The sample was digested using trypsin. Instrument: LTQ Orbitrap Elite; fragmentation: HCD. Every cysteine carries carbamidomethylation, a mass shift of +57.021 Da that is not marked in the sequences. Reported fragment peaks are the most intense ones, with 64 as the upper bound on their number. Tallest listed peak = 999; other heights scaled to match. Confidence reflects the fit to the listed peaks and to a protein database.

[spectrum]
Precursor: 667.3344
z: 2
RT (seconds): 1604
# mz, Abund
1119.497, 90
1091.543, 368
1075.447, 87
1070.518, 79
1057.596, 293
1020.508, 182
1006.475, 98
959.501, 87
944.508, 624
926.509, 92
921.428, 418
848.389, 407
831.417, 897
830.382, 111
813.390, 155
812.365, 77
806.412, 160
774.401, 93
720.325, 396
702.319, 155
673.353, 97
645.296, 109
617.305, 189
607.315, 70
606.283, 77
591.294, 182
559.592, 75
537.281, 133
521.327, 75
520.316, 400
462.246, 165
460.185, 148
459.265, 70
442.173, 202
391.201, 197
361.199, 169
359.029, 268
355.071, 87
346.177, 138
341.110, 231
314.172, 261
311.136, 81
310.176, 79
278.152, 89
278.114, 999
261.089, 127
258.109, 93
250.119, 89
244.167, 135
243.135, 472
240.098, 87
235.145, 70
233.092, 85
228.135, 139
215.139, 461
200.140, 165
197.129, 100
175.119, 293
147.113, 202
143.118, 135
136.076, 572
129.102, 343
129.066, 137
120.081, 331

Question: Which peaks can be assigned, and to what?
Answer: 147.113 [y1], 310.176 [y2], 520.316 [y4], 806.412 [y7], 921.428 [y8], 1020.508 [y9], 1091.543 [y10], 243.135 [b2], 314.172 [b3], 129.102 [y1-H2O], 1006.475 [b10-H2O], 215.139 [a2], 136.076 [Y immonium]

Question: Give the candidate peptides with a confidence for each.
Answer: IEAVDGNDPLYK (99%)

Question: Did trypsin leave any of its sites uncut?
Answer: Missed cleavages: none.